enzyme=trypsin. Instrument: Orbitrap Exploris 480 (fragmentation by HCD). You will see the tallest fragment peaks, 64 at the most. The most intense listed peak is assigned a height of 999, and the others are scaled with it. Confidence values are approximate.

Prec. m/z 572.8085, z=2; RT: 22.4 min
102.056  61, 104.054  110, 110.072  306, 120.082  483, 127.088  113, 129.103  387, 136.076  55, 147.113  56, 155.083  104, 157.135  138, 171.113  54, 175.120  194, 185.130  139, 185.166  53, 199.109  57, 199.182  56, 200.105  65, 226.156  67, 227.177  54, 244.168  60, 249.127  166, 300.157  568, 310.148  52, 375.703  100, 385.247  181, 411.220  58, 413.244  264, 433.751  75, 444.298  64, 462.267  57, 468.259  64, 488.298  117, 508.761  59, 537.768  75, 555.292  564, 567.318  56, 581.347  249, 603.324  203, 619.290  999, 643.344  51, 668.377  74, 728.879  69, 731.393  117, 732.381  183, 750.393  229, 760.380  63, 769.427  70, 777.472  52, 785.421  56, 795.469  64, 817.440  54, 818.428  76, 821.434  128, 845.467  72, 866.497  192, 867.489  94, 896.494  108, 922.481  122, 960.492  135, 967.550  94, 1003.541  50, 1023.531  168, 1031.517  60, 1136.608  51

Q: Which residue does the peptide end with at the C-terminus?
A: R = arginine.

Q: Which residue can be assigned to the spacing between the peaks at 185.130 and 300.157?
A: The match is aspartate (D): gap 115.027, residue mass 115.027.

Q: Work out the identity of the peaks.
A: y1 (175.120) | y5 (619.290) | y5(2+) (310.148) | y6 (732.381) | y7 (845.467) | y8 (960.492) | y9 (1031.517) | b2 (185.130) | b3 (300.157) | b4 (413.244) | y5-CH4SO (555.292) | y6-CH4SO (668.377) | y8-CH4SO (896.494) | a2 (157.135) | a4 (385.247) | imm. E (102.056) | imm. M (104.054)

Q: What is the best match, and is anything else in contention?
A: IADLIPAM(ox)ER
Match probability: 0.99

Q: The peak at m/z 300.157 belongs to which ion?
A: m/z 300.157 represents b3, namely the first 3 residues (IAD), charge 1+.